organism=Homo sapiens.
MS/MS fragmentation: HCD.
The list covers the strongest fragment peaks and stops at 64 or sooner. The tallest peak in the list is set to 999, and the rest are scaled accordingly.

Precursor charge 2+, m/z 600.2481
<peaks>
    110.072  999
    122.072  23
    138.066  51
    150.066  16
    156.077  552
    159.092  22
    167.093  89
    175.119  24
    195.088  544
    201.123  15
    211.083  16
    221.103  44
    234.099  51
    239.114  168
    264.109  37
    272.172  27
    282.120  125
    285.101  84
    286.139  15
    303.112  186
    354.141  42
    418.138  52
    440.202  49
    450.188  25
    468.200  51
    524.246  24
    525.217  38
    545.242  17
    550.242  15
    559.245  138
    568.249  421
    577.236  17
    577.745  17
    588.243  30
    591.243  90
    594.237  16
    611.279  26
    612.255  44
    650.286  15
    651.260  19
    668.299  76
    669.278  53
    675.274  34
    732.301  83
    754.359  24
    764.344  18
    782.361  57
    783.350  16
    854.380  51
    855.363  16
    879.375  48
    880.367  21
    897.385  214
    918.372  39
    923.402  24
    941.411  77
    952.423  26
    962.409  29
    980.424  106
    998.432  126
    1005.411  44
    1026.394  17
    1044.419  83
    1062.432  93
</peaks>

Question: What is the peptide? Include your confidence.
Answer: HGSWGSGLDM[+15.9949]H, 0.99

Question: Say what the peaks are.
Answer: 156.077 is y1, 303.112 is y2, 418.138 is y3, 588.243 is y5, 675.274 is y6, 732.301 is y7, 918.372 is y8, 1005.411 is y9, 1062.432 is y10, 195.088 is b2, 282.120 is b3, 468.200 is b4, 525.217 is b5, 612.255 is b6, 669.278 is b7, 782.361 is b8, 897.385 is b9, 1044.419 is b10, 138.066 is y1-18, 239.114 is y2-64, 285.101 is y2-18, 354.141 is y3-64, 524.246 is y5-64, 611.279 is y6-64, 668.299 is y7-64, 854.380 is y8-64, 941.411 is y9-64, 998.432 is y10-64, 264.109 is b3-18, 450.188 is b4-18, 594.237 is b6-18, 651.260 is b7-18, 764.344 is b8-18, 879.375 is b9-18, 980.424 is b10-64, 1026.394 is b10-18, 167.093 is a2, 440.202 is a4, 754.359 is a8, 568.249 is parent-64^2, 591.243 is parent-18^2, 286.139 is internal GLD, 110.072 is imm(H), 159.092 is imm(W)

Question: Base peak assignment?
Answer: The peak at m/z 110.072 is imm(H): the immonium ion of histidine.

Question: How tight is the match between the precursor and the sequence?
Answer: Referenced to the computed m/z of 600.2486, the error is -0.8 ppm.